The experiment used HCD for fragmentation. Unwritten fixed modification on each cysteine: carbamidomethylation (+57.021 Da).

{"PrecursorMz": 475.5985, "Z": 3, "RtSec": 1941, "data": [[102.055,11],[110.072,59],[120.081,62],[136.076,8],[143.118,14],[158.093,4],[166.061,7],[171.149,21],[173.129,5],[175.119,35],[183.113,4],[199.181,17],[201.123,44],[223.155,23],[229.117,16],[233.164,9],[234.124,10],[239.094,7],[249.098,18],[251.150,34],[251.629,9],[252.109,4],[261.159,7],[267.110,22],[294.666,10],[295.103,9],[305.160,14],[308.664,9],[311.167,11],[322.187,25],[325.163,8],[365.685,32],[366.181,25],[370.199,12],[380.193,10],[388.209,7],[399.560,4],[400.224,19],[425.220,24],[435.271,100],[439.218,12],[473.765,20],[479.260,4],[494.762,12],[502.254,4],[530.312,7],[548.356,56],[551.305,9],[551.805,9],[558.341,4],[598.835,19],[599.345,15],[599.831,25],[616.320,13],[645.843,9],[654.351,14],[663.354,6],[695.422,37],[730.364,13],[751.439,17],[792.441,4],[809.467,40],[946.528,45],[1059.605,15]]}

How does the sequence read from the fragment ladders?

For the precursor at m/z 475.5985 in charge state 3+, the neutral mass is 1423.774 Da.

For the y series, read from the C-terminus and start from water plus a proton (19.018):
y1 175.119: +156.101 = R
y2 322.187: +147.068 = F
y3 435.271: +113.084 = L/I
y4 548.356: +113.085 = L/I
y5 695.422: +147.066 = F
y6 809.467: +114.045 = N
y7 946.528: +137.061 = H
y8 1059.605: +113.077 = L/I
Beyond the last y ion, up to the whole peptide (MH+): 365.18 = a gap that this step does not resolve

b series from the N-terminal end, starting value H+ (1.007):
b2 229.117: +228.110 = a mass that would fit D + L/I, or E + V, or M + P
b3 366.181: +137.064 = H
b4 479.260: +113.079 = L/I
b5 616.320: +137.060 = H
b6 730.364: +114.044 = N

Sequence with mass gaps: (228.110 Da)HLHNFLLFR. Leu and Ile weigh the same, so both are written L.

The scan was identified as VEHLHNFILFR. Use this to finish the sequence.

- VE: calculated 228.111, observed 228.110
Calculated mass 1423.772 Da; observed 1423.774 Da.

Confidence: very strong, 99%
Fragment annotation: 435.271: y3+, 120.081: Imm-F, 110.072: Imm-H, 548.356: y4+, 946.528: y7+, 201.123: a2+, 809.467: y6+, 695.422: y5+, 175.119: y1+, 251.150: internal-HL, 365.685: b6++, 322.187: y2+, 366.181: b3+, 223.155: internal-HL-CO, 267.110: internal-EH, 473.765: y7++, 598.835: y9++, 249.098: internal-EH-H2O, 229.117: b2+, 1059.605: y8+, 305.160: y2-NH3+, 654.351: y10-H2O++, 730.364: b6+, 616.320: b5+, 439.218: b7++, 102.055: Imm-E, 380.193: internal-EHL, 308.664: b5++, 233.164: internal-FI-CO, 388.209: internal-HLH, 261.159: internal-FI, 530.312: y8++, 663.354: y10++, 399.560: y9+++, 158.093: y1-NH3+, 502.254: internal-HLHN, 252.109: internal-HN, 479.260: b4+, 792.441: y6-NH3+